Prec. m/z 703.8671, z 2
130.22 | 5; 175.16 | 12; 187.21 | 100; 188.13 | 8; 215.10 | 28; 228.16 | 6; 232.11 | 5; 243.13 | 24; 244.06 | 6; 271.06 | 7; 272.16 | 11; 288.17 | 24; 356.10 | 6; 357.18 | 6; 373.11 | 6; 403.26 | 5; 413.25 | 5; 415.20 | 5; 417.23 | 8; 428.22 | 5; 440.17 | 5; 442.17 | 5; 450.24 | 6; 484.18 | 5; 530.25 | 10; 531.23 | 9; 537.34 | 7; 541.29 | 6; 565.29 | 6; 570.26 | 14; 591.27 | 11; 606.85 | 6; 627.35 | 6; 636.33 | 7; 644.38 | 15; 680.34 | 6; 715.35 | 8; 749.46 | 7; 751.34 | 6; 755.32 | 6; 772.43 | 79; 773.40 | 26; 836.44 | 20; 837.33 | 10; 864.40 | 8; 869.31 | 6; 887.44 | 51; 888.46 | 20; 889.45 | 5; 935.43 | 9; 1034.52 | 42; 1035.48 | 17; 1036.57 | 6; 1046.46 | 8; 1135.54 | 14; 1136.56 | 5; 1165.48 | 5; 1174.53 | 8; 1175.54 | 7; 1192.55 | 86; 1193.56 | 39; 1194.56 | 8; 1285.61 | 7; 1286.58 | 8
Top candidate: TIGTFDGANIEIR
Posterior probability: 0.99
Next best: nothing close
Modified residues: none | Elemental formula: C61H99N17O21 | Precursor error: -0.4 ppm | Explained intensity: 68% | Backbone bonds with an ion: 11 of 12 | Protein: Alpha-1,4 glucan phosphorylase (Tery_3694, Q10YB9) | Termini: one end was not made by the enzyme | Order taken from the database: T1-I2
Assigned peaks: 175.16 y1, 288.17 y2, 417.23 y3, 530.25 y4, 644.38 y5, 715.35 y6, 772.43 y7, 887.44 y8, 1034.52 y9, 1135.54 y10, 1192.55 y11, 215.10 b2, 272.16 b3, 373.11 b4, 271.06 y2-NH3, 627.35 y5-NH3, 755.32 y7-NH3, 1174.53 y11-H2O, 187.21 a2, 773.40 y7 iso1, 888.46 y8 iso1, 1035.48 y9 iso1, 1136.56 y10 iso1, 1193.56 y11 iso1

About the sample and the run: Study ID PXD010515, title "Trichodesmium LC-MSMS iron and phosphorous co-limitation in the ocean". Species of origin: Trichodesmium erythraeum IMS101. Sample details: strain: IMS101. Peptides were generated by digestion with trypsin. The measurements were made on Orbitrap Fusion. Expect fragment mass errors of up to 0.5 m/z.